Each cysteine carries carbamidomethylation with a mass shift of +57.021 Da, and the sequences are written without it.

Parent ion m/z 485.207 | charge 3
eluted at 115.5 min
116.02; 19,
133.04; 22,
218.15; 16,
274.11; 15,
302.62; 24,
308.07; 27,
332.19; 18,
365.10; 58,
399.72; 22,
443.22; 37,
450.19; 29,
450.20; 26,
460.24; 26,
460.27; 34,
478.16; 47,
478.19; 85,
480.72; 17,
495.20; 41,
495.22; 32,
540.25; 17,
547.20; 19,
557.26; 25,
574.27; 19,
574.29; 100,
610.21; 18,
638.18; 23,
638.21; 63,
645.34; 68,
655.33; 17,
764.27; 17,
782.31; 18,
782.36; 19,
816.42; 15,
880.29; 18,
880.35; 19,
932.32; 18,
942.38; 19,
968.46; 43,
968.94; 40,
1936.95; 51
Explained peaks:
218.15  y2
332.19  y3
460.24  y4
574.29  y5
645.34  y6
816.42  y8
308.07  b2
365.10  b3
478.19  b4
638.21  b5
880.29  b8
443.22  y4-17
557.26  y5-17
450.19  a4
610.21  a5
Match: M[Oxidation]CGLCGNANQNAK
Est. probability: 99%
Mods: oxidation on M1
Molecular formula: C54H92N20O21S3
Cleavages seen: 9 of 12
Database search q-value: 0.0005
Measured neutral mass: 1452.599 Da
Order not shown by the fragments: M1-C2, G6-N7, A12-K13

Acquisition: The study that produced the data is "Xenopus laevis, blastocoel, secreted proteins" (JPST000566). The sample material stems from Xenopus laevis. Proteins were proteolysed with trypsin.